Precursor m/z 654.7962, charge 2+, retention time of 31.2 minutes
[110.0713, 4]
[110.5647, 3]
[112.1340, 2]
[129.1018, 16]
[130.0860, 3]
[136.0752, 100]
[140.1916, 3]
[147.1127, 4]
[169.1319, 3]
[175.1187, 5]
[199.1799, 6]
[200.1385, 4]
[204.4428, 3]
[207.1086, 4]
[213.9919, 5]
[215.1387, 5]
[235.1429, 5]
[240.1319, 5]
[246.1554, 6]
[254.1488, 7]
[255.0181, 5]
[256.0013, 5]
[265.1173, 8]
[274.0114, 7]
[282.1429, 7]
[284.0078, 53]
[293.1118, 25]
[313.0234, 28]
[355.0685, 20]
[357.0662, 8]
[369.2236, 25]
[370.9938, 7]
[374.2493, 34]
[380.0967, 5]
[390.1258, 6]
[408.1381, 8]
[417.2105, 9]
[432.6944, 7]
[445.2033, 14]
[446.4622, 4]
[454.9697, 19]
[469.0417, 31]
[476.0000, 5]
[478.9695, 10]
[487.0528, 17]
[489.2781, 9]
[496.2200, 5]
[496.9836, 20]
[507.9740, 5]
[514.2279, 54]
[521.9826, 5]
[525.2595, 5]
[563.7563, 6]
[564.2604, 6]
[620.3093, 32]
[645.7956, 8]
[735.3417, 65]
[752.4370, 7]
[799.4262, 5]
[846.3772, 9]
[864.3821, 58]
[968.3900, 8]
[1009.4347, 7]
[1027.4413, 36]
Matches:
  [Gln->pyro-Glu]-QAVYEDMDARK: 99%
PTMs: cyclisation to pyroglutamate on the N-terminus
Monoisotopic mass: 1307.5816 Da
Bond coverage: 8 of 10
Source protein: ATP-dependent RNA helicase homolog DQX1 (DQX1, Q8TE96)
Location: 309-319
Stretches of unproven order: Q1-A2, A9-R10
Assignments: 136.0752 is Imm-Y; 735.3417 is y6; 864.3821 is y7; 514.2279 is y8^2; 1027.4413 is y8; 374.2493 is y3; 620.3093 is y5; 293.1118 is internal-YE; 129.1018 is y1-H2O; 445.2033 is b4; 846.3772 is y7-H2O; 489.2781 is y4; 417.2105 is a4; 265.1173 is b3-NH3; 645.7956 is parent-H2O^2; 408.1381 is internal-YED; 432.6944 is y7^2; 282.1429 is b3; 1009.4347 is y8-H2O; 254.1488 is a3; 564.2604 is y9^2 iso1; 563.7563 is y9^2; 390.1258 is internal-YED-H2O; 147.1127 is y1; 130.0860 is y1-NH3

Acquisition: Taxonomy: Homo sapiens. Peptide fragmentation: HCD.